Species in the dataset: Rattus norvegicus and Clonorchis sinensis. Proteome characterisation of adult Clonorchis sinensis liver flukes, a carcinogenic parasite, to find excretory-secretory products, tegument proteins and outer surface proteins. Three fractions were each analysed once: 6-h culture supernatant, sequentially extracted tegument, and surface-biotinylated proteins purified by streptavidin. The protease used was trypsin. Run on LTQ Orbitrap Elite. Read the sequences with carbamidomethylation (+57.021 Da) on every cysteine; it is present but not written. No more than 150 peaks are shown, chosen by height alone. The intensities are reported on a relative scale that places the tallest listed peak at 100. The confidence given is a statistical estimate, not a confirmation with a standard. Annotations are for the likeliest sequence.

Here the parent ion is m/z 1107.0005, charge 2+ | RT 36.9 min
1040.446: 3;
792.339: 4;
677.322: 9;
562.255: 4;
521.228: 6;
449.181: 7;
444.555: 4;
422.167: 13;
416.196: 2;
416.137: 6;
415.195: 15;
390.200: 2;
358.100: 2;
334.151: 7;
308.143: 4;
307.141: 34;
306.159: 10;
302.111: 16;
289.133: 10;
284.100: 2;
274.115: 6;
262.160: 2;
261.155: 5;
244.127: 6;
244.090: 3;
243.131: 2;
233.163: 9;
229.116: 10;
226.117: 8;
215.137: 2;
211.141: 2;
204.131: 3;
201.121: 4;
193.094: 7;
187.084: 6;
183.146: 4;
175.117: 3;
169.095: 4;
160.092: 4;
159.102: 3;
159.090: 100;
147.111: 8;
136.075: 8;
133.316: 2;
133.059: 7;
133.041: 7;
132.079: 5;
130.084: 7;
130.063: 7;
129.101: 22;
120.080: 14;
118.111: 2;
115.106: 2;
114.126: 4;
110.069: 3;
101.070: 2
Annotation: imm. F (120.080), y1-H2O (129.101), y1-NH3 (130.084), imm. C(cam) (133.041), y1 (147.111), imm. W (159.090), imm. W 13C (160.092), a2 (201.121), LE-CO internal (215.137), b2 (229.116), FL-CO internal (233.163), LE internal (243.131), NE internal (244.090), DK internal (244.127), FL internal (261.155), FL internal 13C (262.160), DW-CO internal (274.115), y2-H2O (289.133), DW internal (302.111), WF-CO internal (306.159), y2 (307.141), y2 13C (308.143), WF internal (334.151), FLE internal (390.200), b3 (415.195), NEDG internal (416.137), b3 13C (416.196), y3 (422.167), DWF internal (449.181), y6 (677.322)
Top hit: IDWFLEMDKNEDGVVDCK
Certainty: fairly confident, 90%
Calculated monoisotopic mass: 2211.9817 Da | Error: +2.2 ppm | Matched intensity: 76% | Bond coverage: 6 of 17 | Protein: Tegument antigen (CSKR_100329, A0A8T1MJ79) | Protein's organism: Clonorchis sinensis | Precursor neutral mass: 2211.986 Da | Peptide ends: one end was not made by the enzyme